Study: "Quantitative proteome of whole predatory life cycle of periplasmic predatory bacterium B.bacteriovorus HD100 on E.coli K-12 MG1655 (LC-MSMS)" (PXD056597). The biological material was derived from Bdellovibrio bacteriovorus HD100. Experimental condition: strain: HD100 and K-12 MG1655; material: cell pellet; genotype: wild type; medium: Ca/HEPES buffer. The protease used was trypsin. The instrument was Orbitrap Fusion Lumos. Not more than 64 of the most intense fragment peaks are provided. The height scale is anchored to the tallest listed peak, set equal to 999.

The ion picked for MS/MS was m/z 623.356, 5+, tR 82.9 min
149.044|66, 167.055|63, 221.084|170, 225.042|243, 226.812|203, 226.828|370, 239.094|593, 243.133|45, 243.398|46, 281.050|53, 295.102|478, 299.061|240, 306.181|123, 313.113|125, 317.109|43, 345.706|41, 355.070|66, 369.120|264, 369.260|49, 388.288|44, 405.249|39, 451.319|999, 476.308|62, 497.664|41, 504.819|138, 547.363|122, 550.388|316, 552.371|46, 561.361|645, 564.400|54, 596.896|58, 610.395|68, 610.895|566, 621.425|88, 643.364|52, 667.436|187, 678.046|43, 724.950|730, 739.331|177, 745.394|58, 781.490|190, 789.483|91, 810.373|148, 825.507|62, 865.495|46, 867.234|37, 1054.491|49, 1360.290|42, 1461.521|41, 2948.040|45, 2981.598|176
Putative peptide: (+304.21)-K(+304.21)VDGLVLDLSNNGGGSLEDAVK(+304.21) (confidence 90%)
Chemical formula: C117[13C]21H233N29[15N]6O44; Calculated monoisotopic mass: 3111.7597 Da; Bonds covered: 12 of 21; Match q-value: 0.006; Protein: Tail-specific protease (prc, Q6MP94); Residues: 387-408; Measured neutral mass: 3111.744 Da; Order not shown by the fragments: V2-D3, S10-L17, E18-D19
Ions assigned: y1 = 451.32, b8++ = 724.95, b5++ = 561.36, b6++ = 610.90, y2 = 550.39, b9++ = 781.49, b7++ = 667.44, b4++ = 504.82, y3 = 621.43, b3++ = 476.31, b1++ = 369.26, y5 = 865.50, int. LE = 243.13